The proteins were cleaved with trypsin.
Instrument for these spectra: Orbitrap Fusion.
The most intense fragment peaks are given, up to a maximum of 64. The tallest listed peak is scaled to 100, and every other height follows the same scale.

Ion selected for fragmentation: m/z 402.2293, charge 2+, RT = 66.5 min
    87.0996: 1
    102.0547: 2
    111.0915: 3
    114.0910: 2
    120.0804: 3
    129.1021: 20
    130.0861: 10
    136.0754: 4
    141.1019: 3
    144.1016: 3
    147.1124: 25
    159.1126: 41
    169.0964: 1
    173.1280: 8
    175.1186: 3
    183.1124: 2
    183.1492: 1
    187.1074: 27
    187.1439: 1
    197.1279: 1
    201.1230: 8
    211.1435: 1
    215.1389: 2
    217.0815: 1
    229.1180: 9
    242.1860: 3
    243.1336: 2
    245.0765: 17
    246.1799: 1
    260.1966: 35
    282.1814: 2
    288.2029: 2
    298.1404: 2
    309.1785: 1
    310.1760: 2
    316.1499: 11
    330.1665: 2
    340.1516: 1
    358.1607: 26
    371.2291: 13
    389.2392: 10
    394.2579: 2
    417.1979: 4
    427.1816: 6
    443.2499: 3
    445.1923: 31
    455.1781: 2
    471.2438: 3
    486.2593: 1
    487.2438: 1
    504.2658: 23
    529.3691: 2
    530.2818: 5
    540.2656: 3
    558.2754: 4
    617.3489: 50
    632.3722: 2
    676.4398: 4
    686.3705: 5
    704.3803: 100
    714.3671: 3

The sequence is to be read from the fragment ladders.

With m/z 402.2293 and charge 2+, the precursor has a neutral mass of 802.444 Da.

Take water plus a proton (19.018) as the start and read the y series from the C-terminus:
y1 147.1124: +128.0946 = K
y2 260.1966: +113.0842 = L/I
y3 389.2392: +129.0426 = E
y4 504.2658: +115.0266 = D
y5 617.3489: +113.0831 = L/I
y6 704.3803: +87.0314 = S
The gap from the last y ion to the whole peptide (MH+) is 99.07, which corresponds to V

The matched peptide reads VSLDEIK and has a calculated mass of 802.444 Da. The ladders do not distinguish L from I.

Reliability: 99%
What each peak is: 147.11 [y1+], 260.20 [y2+], 389.24 [y3+], 504.27 [y4+], 617.35 [y5+], 309.18 [y5++], 704.38 [y6+], 187.11 [b2+], 129.10 [y1-H2O+], 130.09 [y1-NH3+], 242.19 [y2-H2O+], 371.23 [y3-H2O+], 486.26 [y4-H2O+], 487.24 [y4-NH3+], 686.37 [y6-H2O+], 169.10 [b2-H2O+], 282.18 [b3-H2O+], 159.11 [a2+], 173.13 [internal SL-CO], 183.11 [internal SL-H2O], 201.12 [internal SL], 215.14 [internal EI-CO], 217.08 [internal DE-CO], 229.12 [internal LD], 243.13 [internal EI], 245.08 [internal DE], 298.14 [internal SLD-H2O], 316.15 [internal SLD], 340.15 [internal LDE-H2O], 358.16 [internal LDE], 445.19 [internal SLDE], 471.24 [internal LDEI], 102.05 [imm(E)]